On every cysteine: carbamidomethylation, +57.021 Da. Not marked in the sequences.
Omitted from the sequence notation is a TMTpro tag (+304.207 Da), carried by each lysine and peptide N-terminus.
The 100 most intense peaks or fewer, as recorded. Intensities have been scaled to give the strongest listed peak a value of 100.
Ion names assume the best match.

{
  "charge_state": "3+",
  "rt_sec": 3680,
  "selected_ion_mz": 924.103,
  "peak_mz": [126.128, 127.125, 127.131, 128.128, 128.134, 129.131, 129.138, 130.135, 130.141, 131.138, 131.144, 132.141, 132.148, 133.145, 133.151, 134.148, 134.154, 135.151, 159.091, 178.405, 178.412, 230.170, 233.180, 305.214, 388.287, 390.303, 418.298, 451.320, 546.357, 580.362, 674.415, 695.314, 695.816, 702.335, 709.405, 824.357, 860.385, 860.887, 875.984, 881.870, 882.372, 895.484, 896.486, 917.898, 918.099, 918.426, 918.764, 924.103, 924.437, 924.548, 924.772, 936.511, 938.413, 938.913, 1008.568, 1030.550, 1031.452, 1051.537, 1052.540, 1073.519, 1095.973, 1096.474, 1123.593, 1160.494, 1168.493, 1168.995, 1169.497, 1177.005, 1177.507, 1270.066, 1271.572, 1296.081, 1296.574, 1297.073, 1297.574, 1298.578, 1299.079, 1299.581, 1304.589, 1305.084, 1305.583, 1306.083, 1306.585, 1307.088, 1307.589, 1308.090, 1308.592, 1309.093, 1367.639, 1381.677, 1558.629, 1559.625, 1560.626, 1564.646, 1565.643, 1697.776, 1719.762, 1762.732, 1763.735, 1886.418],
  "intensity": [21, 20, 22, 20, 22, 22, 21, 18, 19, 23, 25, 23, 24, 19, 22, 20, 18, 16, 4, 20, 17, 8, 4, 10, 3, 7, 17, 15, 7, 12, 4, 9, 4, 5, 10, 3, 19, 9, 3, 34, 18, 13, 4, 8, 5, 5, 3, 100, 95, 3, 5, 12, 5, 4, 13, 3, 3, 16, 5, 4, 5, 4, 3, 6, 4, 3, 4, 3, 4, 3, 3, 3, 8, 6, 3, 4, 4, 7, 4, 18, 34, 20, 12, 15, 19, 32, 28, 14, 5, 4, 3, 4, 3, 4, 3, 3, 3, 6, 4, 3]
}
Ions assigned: 126.128 = tag reporter | 127.125 = tag reporter | 127.131 = tag reporter | 128.128 = tag reporter | 128.134 = tag reporter | 129.131 = tag reporter | 129.138 = tag reporter | 130.135 = tag reporter | 130.141 = tag reporter | 131.138 = tag reporter | 131.144 = tag reporter | 132.141 = tag reporter | 132.148 = tag reporter | 133.145 = tag reporter | 133.151 = tag reporter | 134.148 = tag reporter | 134.154 = tag reporter | 135.151 = tag reporter | 159.091 = imm(W) | 305.214 = intact tag | 390.303 = a1 | 418.298 = b1 | 451.320 = y1 | 546.357 = b2 | 580.362 = y2 | 674.415 = b3 | 702.335 = y8++ | 709.405 = y3 | 860.385 = y12++ | 860.887 = y12++ isotope | 895.484 = y4 | 896.486 = y4 isotope | 917.898 = y13++ | 918.099 = p-H2O+++ | 918.426 = p-H2O+++ isotope | 918.764 = p-H2O+++ 2nd isotope | 924.103 = p+++ | 924.437 = p+++ isotope | 924.772 = p+++ 2nd isotope | 936.511 = b5 | 1008.568 = y5 | 1051.537 = b6 | 1052.540 = b6 isotope | 1123.593 = y6 | 1168.493 = y17-NH3++ | 1168.995 = y17-NH3++ isotope | 1169.497 = y17-NH3++ 2nd isotope | 1177.005 = y17++ | 1177.507 = y17++ isotope | 1367.639 = b10 | 1719.762 = y12 | 1762.732 = b13 | 1763.735 = b13 isotope
Assignment: IQQFDDGGSDEEDIWEEK + a sodium ion in place of a proton (+21.982 Da) (site open)
Reliability: fairly confident, 90%
Precursor neutral mass: 2769.287 Da

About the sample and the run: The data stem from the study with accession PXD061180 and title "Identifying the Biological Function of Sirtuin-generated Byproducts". Sample from Homo sapiens. Sample conditions: strain: HCT116; material: cell lysate; extract: soluble fraction after 48-58 °C heat gradient; multiplexed treatments: water control, O-acetyl-ADP-ribose, ADP-ribose, nicotinamide, NAD, AMP (1 mM each). Digest: trypsin. MS/MS on Orbitrap Fusion Lumos, fragmentation by HCD.